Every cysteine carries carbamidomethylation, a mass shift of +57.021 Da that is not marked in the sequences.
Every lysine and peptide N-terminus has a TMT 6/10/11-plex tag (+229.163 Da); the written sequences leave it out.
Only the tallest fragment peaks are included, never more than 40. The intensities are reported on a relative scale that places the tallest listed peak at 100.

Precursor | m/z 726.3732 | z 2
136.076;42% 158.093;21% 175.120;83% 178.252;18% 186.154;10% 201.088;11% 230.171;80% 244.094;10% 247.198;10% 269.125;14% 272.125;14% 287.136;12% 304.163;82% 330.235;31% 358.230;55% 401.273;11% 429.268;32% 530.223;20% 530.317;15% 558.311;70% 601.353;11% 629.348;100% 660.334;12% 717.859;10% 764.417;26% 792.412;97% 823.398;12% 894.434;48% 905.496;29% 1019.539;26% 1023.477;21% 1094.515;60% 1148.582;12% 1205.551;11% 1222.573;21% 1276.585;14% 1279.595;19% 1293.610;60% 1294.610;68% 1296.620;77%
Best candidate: QAEAYLNEER
Est. probability: 99%
Molecular formula: C59[13C]4H99N16[15N]O22
Error: +4.4 ppm
Explained intensity: 76%
Bonds covered: 9 of 9
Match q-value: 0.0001
Ion assignments: 175.12 y1 +R; 304.16 y2 +E; 660.33 y5 +LNE; 823.40 y6 +Y; 894.43 y7 +A; 1023.48 y8 +E; 1094.52 y9 +A; 358.23 b1 +Q; 429.27 b2 +A; 558.31 b3 +E; 629.35 b4 +A; 792.41 b5 +Y; 905.50 b6 +L; 1019.54 b7 +N; 1148.58 b8 +E; 158.09 y1-NH3; 287.14 y2-NH3; 530.22 y4-NH3; 330.24 a1; 401.27 a2; 530.32 a3; 601.35 a4; 764.42 a5; 717.86 precursor-NH3++; 201.09 AE internal; 244.09 NE internal; 272.13 AEA internal; 136.08 imm. Y; 230.17 tag ion

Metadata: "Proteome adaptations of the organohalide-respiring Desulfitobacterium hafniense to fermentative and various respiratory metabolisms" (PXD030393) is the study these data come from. Species: Desulfitobacterium hafniense DCB-2. Experimental condition: strain: DCB-2; material: cells; extract: OFF-Gel peptide fraction; fraction: 01. Cleavage enzyme: trypsin. The measurements used Orbitrap Fusion Lumos as the mass spectrometer and HCD for fragmentation.